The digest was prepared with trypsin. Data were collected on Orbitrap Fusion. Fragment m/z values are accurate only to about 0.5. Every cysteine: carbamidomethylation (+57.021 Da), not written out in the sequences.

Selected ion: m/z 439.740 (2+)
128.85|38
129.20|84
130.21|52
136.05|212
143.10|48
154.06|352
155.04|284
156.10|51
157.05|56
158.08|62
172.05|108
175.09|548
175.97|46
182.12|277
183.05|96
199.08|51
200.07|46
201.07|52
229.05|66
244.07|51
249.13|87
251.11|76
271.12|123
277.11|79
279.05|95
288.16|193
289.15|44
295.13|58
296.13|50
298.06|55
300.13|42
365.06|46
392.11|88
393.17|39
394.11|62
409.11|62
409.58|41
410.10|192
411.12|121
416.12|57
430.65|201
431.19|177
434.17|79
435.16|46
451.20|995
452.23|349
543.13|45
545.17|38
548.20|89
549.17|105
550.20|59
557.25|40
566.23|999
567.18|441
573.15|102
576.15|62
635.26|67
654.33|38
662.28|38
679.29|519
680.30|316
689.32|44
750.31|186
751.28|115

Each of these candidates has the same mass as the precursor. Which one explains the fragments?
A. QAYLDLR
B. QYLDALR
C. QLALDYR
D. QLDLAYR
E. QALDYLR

Answer: E (QALDYLR). Count the b and y ions that match: 5 for A, 3 for B, 3 for C, 3 for D and 7 for E.

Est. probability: 0.99
Ion assignments:
175.09,y1
288.16,y2
451.20,y3
566.23,y4
679.29,y5
750.31,y6
200.07,b2
157.05,y1-H2O
158.08,y1-NH3
271.12,y2-NH3
434.17,y3-NH3
548.20,y4-H2O
549.17,y4-NH3
662.28,y5-NH3
182.12,b2-H2O
295.13,b3-H2O
410.10,b4-H2O
573.15,b5-H2O
172.05,a2
430.65,prec-H2O++
136.05,imm Y
452.23,y3 iso1
567.18,y4 iso1
751.28,y6 iso1